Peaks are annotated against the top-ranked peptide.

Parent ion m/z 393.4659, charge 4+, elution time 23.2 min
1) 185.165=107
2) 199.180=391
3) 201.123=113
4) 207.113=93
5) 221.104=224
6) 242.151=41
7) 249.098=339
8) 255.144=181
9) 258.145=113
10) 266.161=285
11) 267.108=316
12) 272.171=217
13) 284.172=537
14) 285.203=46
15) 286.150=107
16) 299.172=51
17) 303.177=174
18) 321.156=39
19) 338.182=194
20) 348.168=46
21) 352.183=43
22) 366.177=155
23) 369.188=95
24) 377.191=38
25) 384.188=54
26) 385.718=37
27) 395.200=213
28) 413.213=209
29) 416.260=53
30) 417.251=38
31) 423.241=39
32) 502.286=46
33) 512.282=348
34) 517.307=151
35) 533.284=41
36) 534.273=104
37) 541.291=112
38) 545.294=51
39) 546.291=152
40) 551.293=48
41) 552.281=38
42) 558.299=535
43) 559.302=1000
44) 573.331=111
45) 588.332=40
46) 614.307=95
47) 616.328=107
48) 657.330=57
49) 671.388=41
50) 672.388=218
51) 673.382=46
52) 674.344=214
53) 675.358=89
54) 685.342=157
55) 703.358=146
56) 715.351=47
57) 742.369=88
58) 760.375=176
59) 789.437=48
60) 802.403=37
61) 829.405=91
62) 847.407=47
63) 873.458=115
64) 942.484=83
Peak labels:
284.172: y2
413.213: y3
207.113: y3(2+)
512.282: y4
285.203: b2
545.294: b4
616.328: b5
703.358: b6
352.183: b6(2+)
873.458: b8
266.161: y2-18
395.200: y3-18
685.342: b6-18
942.484: b9-18
588.332: a5
675.358: a6
258.145: internal SLG
348.168: internal VEH-18
366.177: internal VEH
Possible peptides: {"RKMEASLGSVVEHK": "99%"}
Molecular formula: C66H115N21O21S
Precursor mass error: +3.0 ppm
Backbone bonds with an ion: 8 of 13
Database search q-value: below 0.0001
Protein match: Paraflagellar rod component (LMXM_09_1320, E9AMY4)
Protein positions: 302-315
Species: Leishmania mexicana
Neutral mass: 1569.834 Da
Stretches of unproven order: R1-K2, M3-E4, L7-G8, S9-V10, H13-K14

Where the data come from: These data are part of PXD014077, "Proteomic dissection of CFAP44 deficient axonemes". This one is from Leishmania mexicana MHOM/GT/2001/U1103. Proteins were proteolysed with trypsin. Spectra were recorded on Q Exactive using HCD fragmentation.